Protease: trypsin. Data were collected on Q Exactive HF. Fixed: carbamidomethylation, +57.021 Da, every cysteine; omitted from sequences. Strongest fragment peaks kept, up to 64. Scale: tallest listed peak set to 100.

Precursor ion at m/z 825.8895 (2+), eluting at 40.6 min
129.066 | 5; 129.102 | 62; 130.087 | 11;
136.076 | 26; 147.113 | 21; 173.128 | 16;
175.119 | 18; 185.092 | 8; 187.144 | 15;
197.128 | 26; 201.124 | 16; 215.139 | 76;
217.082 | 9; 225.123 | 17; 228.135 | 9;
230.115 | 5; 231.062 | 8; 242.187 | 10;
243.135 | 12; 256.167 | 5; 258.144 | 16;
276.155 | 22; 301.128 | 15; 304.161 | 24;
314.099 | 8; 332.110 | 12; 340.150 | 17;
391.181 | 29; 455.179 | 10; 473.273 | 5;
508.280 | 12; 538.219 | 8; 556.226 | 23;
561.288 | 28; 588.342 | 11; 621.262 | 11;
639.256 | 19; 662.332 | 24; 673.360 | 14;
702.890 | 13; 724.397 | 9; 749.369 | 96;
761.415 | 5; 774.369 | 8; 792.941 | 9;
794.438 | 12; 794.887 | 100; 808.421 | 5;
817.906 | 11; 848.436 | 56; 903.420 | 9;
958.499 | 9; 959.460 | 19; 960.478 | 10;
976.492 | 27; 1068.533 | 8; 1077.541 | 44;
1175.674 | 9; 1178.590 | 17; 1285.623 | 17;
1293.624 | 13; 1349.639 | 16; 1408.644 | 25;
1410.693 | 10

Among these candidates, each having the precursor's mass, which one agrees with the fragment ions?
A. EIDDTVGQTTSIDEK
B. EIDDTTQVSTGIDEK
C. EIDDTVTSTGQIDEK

Selected: B, EIDDTTQVSTGIDEK.

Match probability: 99%
Explained peaks:
y1-H2O	129.10
y1-NH3	130.09
y1	147.11
a2	215.14
int DT	217.08
b2-H2O	225.12
int QV	228.14
int TQ	230.12
int DD	231.06
b2	243.14
y2-H2O	258.14
y2	276.16
int DDT-H2O	314.10
int DDT	332.11
b3-H2O	340.15
y3	391.18
b4-H2O	455.18
b5-H2O	556.23
y5	561.29
y6	662.33
y7	749.37
y8	848.44
y9-NH3	959.46
y9	976.49
y10	1077.54
y11	1178.59
y12	1293.62
y13	1408.64